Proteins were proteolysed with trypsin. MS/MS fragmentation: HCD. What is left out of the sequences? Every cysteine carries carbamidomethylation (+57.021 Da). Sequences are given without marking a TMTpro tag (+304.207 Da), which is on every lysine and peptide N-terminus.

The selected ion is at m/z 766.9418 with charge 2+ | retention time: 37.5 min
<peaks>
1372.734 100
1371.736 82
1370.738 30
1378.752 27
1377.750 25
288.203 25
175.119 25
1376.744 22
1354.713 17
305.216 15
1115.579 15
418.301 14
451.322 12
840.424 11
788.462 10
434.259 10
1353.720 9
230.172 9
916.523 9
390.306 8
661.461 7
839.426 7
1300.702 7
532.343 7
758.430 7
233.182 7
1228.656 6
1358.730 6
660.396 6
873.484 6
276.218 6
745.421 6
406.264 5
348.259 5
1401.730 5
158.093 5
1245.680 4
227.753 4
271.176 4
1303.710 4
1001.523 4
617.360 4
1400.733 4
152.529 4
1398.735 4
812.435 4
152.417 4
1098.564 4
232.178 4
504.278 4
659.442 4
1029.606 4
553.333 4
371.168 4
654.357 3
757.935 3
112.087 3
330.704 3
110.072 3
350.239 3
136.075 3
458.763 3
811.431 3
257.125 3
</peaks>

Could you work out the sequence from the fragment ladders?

Taking the precursor at m/z 766.9418 with its charge of 2+, we get a neutral mass of 1531.869 Da.

y ladder (C-terminus first), start = water + proton (19.018):
y1 175.119: +156.101 = R
y2 288.203: +113.084 = L/I
y4 504.278: +216.075 = a gap, perhaps D + T, or E + S
y5 617.360: +113.082 = L/I
y6 745.421: +128.061 = Q
y7 873.484: +128.063 = Q
y8 1001.523: +128.039 = Q
y9 1115.579: +114.056 = N
Subtract the last y ion from the whole peptide (MH+): 417.30 = L/I with the terminal +304.21

We read the b series from the N-terminus, starting from a proton (1.007):
b1 418.301: +417.294 = L/I with the terminal +304.21
b2 532.343: +114.042 = N
b3 660.396: +128.053 = Q
b4 788.462: +128.066 = Q
b5 916.523: +128.061 = Q
b6 1029.606: +113.083 = L/I
b8 1245.680: +216.074 = a gap, perhaps D + T, or E + S
The last b ion falls 269.19 short of MH+ minus water, which corresponds to a gap, perhaps L/I + R

These singly charged ions give only part of the sequence: LNQQQL(216.074 Da)LR. Mass does not tell L from I, so L stands for either.

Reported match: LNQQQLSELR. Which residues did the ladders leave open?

The gap of 216.074 is SE, calculated 216.075.
Calculated mass 1531.864 Da; observed 1531.869 Da.

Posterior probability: 99%
Peak identities: 175.119 [y1+], 288.203 [y2+], 504.278 [y4+], 617.360 [y5+], 745.421 [y6+], 873.484 [y7+], 1001.523 [y8+], 1115.579 [y9+], 418.301 [b1+], 532.343 [b2+], 660.396 [b3+], 788.462 [b4+], 916.523 [b5+], 1029.606 [b6+], 1245.680 [b8+], 158.093 [y1-NH3+], 271.176 [y2-NH3+], 1098.564 [y9-NH3+], 1228.656 [b8-NH3+], 390.306 [a1+], 757.935 [precursor-H2O++], 758.430 [precursor-NH3++], 371.168 [int. NQQ], 112.087 [imm(R-NH3)], 305.216 [whole tag]